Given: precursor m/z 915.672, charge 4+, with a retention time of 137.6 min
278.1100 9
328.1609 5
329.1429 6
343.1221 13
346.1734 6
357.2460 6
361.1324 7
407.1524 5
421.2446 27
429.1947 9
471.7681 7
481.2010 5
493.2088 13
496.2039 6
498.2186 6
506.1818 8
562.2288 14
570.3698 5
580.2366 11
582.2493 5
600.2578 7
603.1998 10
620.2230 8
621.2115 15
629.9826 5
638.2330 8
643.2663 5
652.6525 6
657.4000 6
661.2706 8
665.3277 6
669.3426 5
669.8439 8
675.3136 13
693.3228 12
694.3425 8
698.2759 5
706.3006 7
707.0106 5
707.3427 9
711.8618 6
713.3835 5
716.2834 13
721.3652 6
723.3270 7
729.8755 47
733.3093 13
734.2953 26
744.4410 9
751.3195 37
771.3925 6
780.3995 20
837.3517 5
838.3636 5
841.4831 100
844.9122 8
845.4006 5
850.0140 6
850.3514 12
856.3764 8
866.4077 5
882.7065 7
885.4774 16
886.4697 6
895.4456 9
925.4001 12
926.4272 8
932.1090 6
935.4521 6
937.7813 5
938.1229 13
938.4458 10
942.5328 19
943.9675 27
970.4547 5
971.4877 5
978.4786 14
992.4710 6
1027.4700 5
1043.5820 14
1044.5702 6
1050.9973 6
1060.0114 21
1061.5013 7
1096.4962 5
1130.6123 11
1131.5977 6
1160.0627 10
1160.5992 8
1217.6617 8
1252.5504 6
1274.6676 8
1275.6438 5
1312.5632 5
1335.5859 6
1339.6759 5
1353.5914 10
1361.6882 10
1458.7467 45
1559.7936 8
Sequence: SGSEYNLPTFM[+15.9949]SLYS[+79.9663]PTETPSGSSTTPSSGRPLK - very strong
PTMs: oxidation on M11 and phosphorylation on S15; Molecular formula: C154H240N39O60PS; Theoretical neutral mass: 3658.6386 Da; Explained intensity: 64%; Backbone bonds with an ion: 20 of 33; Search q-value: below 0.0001; Precursor neutral mass: 3658.659 Da
Fragment assignments:
y3 +PLK	357.25
y5 +GR	570.37
y6 +S	657.40
y7 +S	744.44
y8 +P	841.48
y8^2	421.24
y9 +T	942.53
y9^2	471.77
y10 +T	1043.58
y11 +S	1130.61
y13 +GS	1274.67
y14 +S	1361.69
y15 +P	1458.75
y15^2	729.88
y16 +T	1559.79
y16^2	780.40
y17^2 +E	844.91
y18^2 +T	895.45
y19^2 +P	943.97
y20^2 +S[+79.9663]	1027.47
y27^3	970.45
b4	361.13
b6 +YN	638.23
b7 +L	751.32
b10 +PTF	1096.50
y15-NH3^2	721.37
y16-H2O^2	771.39
y19-NH3^2	935.45
y20-H3PO4^2	978.48
y21-H3PO4^2	1060.01
y23-H3PO4^2	1160.06
b4-H2O	343.12
b5-H2O	506.18
b6-H2O	620.22
b6-NH3	621.21
b7-H2O	733.31
b7-NH3	734.30
a7	723.33
int(YN)	278.11
int(PTF-H2O)	328.16
int(PSGS)	329.14
int(PTF)	346.17
int(EYN)	407.15
int(PTET)	429.19
int(PTFM[+15.9949])	493.21
int(PTFM[+15.9949]S)	580.24
int(PTFM[+15.9949]SL)	693.32

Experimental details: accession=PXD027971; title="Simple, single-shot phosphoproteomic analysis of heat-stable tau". The study covers Macaca mulatta and Rattus norvegicus. The sample: material: dorsolateral prefrontal cortex; time: 25.3 years of age; age group: aged; extract: heat-stable fraction, TiO2 phosphopeptide enrichment. The peptides result from digestion with trypsin. The experiment used Q Exactive as its mass spectrometer.